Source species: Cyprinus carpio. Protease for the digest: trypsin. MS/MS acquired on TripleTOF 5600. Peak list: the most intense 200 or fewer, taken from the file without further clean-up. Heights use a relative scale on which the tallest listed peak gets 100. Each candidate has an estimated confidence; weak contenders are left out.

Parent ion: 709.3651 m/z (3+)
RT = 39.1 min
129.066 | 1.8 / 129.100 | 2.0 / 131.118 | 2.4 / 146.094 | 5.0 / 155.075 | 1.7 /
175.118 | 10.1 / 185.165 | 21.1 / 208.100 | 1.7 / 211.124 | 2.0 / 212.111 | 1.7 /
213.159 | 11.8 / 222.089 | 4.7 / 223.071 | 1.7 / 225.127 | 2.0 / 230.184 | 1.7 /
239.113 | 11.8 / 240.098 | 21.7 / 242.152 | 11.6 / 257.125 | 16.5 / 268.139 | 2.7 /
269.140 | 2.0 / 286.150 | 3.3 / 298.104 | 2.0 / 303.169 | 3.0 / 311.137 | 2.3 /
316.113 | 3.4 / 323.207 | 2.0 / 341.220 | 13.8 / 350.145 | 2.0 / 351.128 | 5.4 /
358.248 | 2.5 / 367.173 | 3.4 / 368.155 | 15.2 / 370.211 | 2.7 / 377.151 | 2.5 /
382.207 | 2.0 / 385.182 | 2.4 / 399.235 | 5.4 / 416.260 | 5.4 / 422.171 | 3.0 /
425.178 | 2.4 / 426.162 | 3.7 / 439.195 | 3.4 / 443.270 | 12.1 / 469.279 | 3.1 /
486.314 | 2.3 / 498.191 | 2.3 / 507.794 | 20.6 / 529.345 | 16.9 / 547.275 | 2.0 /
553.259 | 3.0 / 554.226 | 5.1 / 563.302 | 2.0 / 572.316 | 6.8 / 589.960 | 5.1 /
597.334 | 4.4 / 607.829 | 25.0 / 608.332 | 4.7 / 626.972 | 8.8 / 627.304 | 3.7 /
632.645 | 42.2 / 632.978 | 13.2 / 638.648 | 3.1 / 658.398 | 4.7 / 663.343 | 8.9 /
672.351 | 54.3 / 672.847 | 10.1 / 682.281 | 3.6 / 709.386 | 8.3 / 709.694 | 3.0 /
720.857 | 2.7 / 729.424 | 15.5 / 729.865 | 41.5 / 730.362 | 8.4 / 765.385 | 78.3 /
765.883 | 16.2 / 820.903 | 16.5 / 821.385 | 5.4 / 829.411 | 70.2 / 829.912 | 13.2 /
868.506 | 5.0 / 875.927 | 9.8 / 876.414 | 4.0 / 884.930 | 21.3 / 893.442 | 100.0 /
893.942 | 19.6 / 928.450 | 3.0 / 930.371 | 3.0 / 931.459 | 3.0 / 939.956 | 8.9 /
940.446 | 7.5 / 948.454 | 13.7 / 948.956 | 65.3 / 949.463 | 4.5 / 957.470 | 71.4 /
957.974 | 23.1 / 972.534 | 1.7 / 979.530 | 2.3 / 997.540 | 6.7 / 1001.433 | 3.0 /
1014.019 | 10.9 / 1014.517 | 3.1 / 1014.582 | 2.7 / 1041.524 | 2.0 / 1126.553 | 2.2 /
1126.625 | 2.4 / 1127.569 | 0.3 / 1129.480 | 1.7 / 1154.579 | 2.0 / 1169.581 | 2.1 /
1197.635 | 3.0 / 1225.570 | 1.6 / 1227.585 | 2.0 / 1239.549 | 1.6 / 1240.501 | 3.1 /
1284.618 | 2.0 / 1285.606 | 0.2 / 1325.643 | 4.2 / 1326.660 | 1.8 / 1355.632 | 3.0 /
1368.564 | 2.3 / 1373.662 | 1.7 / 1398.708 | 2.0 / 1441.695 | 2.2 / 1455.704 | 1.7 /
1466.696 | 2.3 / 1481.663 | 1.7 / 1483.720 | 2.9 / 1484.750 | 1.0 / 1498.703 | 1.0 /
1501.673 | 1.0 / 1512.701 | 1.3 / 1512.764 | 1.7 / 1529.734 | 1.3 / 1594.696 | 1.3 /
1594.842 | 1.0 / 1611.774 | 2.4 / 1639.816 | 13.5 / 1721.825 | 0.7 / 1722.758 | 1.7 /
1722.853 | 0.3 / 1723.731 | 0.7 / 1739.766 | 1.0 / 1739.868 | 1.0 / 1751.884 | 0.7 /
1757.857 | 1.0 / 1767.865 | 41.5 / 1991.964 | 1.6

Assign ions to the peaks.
[(175.118, "y1"), (185.165, "a2"), (213.159, "b2"), (242.152, "internal LQ"), (257.125, "internal QQ"), (286.150, "y2-NH3"), (298.104, "internal ADE-H2O"), (316.113, "internal ADE"), (323.207, "b3-H2O"), (341.220, "b3"), (370.211, "internal LQQ"), (385.182, "internal QQQ"), (399.235, "y3-NH3"), (416.260, "y3"), (443.270, "y7++"), (469.279, "b4"), (507.794, "y8++"), (529.345, "y4"), (563.302, "y9-H2O++"), (572.316, "y9++"), (597.334, "b5"), (607.829, "y10++"), (608.332, "y10++ M+1"), (638.648, "y16+++"), (658.398, "y5"), (663.343, "y11-H2O++"), (672.351, "y11++"), (672.847, "y11++ M+1"), (720.857, "y12-H2O++"), (729.424, "y6"), (729.865, "y12++"), (730.362, "y12++ M+1"), (765.385, "y13++"), (765.883, "y13++ M+1"), (820.903, "y14-NH3++"), (829.411, "y14++"), (829.912, "y14++ M+1"), (868.506, "y7-NH3"), (884.930, "y15-NH3++"), (893.442, "y15++"), (893.942, "y15++ M+1"), (948.454, "y16-H2O++"), (948.956, "y16-NH3++"), (949.463, "y16-NH3++ M+1"), (957.470, "y16++"), (957.974, "y16++ M+1"), (997.540, "y8-NH3"), (1014.019, "y17++"), (1014.517, "y17++ M+1"), (1014.582, "y8"), (1197.635, "y10-NH3"), (1441.695, "y12-NH3"), (1529.734, "y13"), (1639.816, "y14-H2O"), (1767.865, "y15-H2O")]

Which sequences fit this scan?
VLQQQADEAEERAEILQR
Match confidence: high